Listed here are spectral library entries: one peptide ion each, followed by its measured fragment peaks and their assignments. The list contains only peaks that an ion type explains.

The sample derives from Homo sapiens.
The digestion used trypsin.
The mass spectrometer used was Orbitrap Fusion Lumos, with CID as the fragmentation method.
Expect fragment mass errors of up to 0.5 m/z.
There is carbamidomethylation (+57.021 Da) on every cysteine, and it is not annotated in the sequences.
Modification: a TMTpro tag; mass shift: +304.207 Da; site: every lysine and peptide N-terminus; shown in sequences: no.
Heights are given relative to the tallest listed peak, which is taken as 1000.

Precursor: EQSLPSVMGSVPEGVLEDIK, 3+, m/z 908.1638
-----
451.4=643 "y1"
564.4=167 "y2"
651.8=214 "b10-18(2+)"
679.4=124 "y3"
701.4=505 "b11-18(2+)"
702.0=439 "y10(2+)"
762.4=585 "b4"
763.3=110 "b4+i"
808.5=166 "y4"
859.5=98 "b5"
921.6=243 "y5"
949.2=99 "b16-18(2+)"
1022.4=157 "b17(2+)"
1045.6=209 "b7"
1046.6=116 "b7+i"
1080.2=75 "b18(2+)"
1136.6=205 "b19(2+)"
1176.6=92 "b8"
1285.7=86 "y9-18"
1303.7=1000 "y9"
1304.7=573 "y9+i"
1401.7=96 "b11-18"
1419.8=746 "b11"
1420.7=383 "b11+i"
-----
Probability: 99%

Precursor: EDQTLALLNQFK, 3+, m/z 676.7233
-----
451.4=1000 "y1"
452.3=126 "y1+i"
481.8=282 "b6(2+)"
538.4=625 "b7(2+)"
569.3=70 "y7(2+)"
594.8=515 "b8(2+)"
598.4=505 "y2"
599.4=146 "y2+i"
716.1=784 "b10(2+)"
726.4=159 "y3"
789.4=739 "b11(2+)"
823.4=113 "y4-17"
840.5=221 "y4"
841.5=62 "y4+i"
891.5=71 "b5"
936.6=66 "y5-17"
962.5=150 "b6"
963.5=67 "b6+i"
1075.6=100 "b7"
1188.7=97 "b8"
-----
Probability: 99%

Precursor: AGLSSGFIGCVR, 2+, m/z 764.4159
-----
376.3=354 "b1"
546.4=408 "b3"
633.4=167 "b4"
755.4=994 "parent-18(2+)"
808.4=217 "y7"
895.5=241 "y8"
924.5=320 "b7"
982.5=734 "y9"
983.4=237 "y9+i"
1037.7=414 "b8"
1038.5=210 "b8+i"
1066.6=207 "a9"
1152.6=1000 "y11"
1153.6=354 "y11+i"
-----
Probability: 99%